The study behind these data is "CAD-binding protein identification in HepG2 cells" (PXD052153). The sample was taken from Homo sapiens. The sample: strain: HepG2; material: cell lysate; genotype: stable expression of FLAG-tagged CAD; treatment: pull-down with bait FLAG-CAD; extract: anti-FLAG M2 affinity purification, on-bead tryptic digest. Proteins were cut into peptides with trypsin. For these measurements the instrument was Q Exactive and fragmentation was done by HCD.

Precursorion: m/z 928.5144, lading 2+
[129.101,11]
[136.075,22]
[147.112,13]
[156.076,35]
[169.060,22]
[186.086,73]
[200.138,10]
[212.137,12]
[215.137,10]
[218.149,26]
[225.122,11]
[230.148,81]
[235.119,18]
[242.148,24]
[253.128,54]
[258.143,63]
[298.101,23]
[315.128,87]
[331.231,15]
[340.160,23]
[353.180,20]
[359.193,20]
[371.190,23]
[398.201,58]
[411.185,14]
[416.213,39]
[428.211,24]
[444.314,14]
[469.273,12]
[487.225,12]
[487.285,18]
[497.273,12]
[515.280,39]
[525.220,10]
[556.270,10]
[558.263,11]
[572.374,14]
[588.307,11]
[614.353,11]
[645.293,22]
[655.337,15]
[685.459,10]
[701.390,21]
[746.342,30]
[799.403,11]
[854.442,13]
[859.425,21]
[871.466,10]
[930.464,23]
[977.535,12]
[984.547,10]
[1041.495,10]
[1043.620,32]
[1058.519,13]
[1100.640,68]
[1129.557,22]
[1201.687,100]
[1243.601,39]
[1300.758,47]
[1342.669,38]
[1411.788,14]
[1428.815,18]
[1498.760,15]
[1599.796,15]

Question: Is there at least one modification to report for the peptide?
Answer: Modifications to report: none.

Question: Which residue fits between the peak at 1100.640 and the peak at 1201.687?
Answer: The residue matching the gap of 101.047 is threonine (T), residue mass 101.048.

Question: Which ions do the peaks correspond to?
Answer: 129.101 y1-H2O; 147.112 y1; 169.060 b2-NH3; 186.086 b2; 200.138 y2-H2O; 218.149 y2; 258.143 internal-VTG; 298.101 b3-NH3; 315.128 b3; 331.231 y3; 353.180 internal-QEL-H2O; 371.190 internal-QEL; 411.185 b4-NH3; 428.211 b4; 444.314 y4; 469.273 internal-NLQL; 556.270 b5; 572.374 y5; 655.337 b6; 685.459 y6; 1043.620 y9; 1100.640 y10; 1201.687 y11; 1300.758 y12; 1411.788 y13-NH3; 1428.815 y13

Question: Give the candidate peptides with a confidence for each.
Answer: GQELQVTGPFNLQLIAK, 0.99

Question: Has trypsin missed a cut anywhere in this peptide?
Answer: Count: 0.

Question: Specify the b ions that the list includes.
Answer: b2, b3, b4, b5 and b6.

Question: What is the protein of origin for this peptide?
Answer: Multifunctional protein CAD (CAD, P27708), residues 1190 to 1206.